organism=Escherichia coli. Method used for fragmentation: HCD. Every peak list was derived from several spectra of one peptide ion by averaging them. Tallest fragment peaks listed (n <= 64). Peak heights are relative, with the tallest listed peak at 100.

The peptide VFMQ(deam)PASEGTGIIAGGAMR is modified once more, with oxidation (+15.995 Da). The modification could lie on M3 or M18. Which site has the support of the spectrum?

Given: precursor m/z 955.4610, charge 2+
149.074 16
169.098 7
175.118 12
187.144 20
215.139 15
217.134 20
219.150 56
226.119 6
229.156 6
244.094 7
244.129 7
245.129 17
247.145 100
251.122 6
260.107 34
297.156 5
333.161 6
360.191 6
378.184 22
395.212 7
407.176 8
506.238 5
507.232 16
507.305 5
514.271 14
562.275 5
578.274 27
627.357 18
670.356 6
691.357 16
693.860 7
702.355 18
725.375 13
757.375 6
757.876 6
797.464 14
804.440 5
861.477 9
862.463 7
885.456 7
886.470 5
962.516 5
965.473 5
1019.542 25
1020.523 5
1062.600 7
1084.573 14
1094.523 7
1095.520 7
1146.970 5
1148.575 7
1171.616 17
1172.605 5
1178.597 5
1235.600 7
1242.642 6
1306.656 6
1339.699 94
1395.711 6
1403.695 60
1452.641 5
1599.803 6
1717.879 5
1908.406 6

The site is M18, and the peptide is written VFMQ(deam)PASEGTGIIAGGAM(ox)R. For y6 at 578.274, y11 at 1019.542 and b14 at 1403.695, M18 gives a match and placement on M3 gives none.

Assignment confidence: confident
Labelled peaks: {"247.15": "b2", "1339.70": "y15-CH4SO", "1403.70": "b14", "219.15": "a2", "578.27": "y6", "1019.54": "y11", "378.18": "b3", "627.36": "y7-CH4SO", "702.36": "y15++", "1171.62": "y13-CH4SO", "507.23": "b4", "691.36": "y7", "514.27": "y6-CH4SO", "1084.57": "y12-CH4SO", "797.46": "y9-CH4SO", "175.12": "y1", "861.48": "y9", "169.10": "int PA", "1235.60": "y13", "1148.58": "y12", "757.88": "y16-H2O++", "1599.80": "y17-CH4SO", "1306.66": "y14", "1242.64": "y14-CH4SO", "670.36": "y15-CH4SO++", "804.44": "y8", "962.52": "y10", "1172.61": "y13-CH4SO M+1"}